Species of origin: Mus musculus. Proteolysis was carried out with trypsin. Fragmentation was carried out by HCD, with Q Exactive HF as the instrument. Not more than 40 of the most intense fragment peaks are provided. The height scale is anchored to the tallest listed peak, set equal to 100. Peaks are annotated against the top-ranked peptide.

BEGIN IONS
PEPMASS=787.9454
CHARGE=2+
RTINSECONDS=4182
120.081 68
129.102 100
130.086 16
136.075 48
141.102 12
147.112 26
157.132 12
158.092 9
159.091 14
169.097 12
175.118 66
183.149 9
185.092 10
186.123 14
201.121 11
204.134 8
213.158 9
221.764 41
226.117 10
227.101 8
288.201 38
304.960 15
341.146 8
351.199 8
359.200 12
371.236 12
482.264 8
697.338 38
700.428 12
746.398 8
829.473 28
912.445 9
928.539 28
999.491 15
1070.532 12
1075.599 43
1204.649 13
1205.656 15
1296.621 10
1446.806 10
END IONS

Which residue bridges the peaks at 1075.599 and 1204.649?
A residue mass of 129.043, that of glutamate (E), matches the observed gap of 129.050.

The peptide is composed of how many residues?
Residues: 14.

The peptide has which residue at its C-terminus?
Arginine, written R.

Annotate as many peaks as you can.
[(175.12, "y1"), (288.20, "y2"), (700.43, "y6"), (829.47, "y7"), (928.54, "y8"), (1075.60, "y9"), (1204.65, "y10"), (186.12, "b2"), (371.24, "b4"), (158.09, "y1-NH3"), (169.10, "b2-NH3"), (226.12, "b3-NH3"), (482.26, "b5-H2O"), (213.16, "int. VL"), (120.08, "F immonium"), (1205.66, "y10 isotope")]

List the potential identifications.
KGGKEFVEAVLELR
Confidence: 99%

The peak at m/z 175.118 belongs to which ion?
m/z 175.118 is due to y1, that is, the last residue (R), charge 1+.

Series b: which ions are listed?
b2 and b4.

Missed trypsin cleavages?
2, C-terminal to K1 and K4.